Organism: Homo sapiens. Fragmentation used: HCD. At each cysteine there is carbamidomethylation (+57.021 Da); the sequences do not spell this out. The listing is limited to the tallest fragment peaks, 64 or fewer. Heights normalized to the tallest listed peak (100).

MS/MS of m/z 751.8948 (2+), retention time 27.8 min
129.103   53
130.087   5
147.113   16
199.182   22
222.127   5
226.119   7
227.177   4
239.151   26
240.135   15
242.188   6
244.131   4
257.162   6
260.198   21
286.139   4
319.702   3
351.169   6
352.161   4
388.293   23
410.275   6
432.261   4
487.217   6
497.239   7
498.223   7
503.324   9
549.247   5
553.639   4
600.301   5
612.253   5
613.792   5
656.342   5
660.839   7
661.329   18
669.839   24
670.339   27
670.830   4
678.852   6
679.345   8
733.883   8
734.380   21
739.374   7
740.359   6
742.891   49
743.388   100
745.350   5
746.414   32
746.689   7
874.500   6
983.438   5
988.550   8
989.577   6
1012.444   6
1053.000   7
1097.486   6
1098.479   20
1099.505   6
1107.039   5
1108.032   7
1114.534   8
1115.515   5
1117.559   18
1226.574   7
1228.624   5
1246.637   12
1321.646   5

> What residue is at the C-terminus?
Lysine [K].

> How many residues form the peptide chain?
It contains 13 residues.

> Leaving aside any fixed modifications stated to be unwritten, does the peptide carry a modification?
No, none.

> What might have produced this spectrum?
QKEENKGGEDKLK
Estimated confidence: 99%

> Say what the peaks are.
147.113 y1; 260.198 y2; 388.293 y3; 503.324 y4; 746.414 y7; 874.500 y8; 988.550 y9; 1246.637 y11; 257.162 b2; 1115.515 b10; 678.852 b12²⁺; 129.103 y1-H2O; 130.087 y1-NH3; 242.188 y2-H2O; 1228.624 y11-H2O; 679.345 y12-NH3²⁺; 239.151 b2-H2O; 240.135 b2-NH3; 497.239 b4-H2O; 498.223 b4-NH3; 612.253 b5-NH3; 739.374 b6-H2O; 740.359 b6-NH3; 983.438 b9-NH3; 1097.486 b10-H2O; 1098.479 b10-NH3; 549.247 b10-H2O²⁺; 1226.574 b11-NH3; 613.792 b11-NH3²⁺; 669.839 b12-H2O²⁺; 670.339 b12-NH3²⁺; 742.891 precursor-H2O²⁺; 743.388 precursor-NH3²⁺; 244.131 internal DK

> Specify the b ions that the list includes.
b2, b10 and b12.

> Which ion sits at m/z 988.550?
You are looking at y9 at m/z 988.550, which corresponds to the last 9 residues (NKGGEDKLK), charge 1+.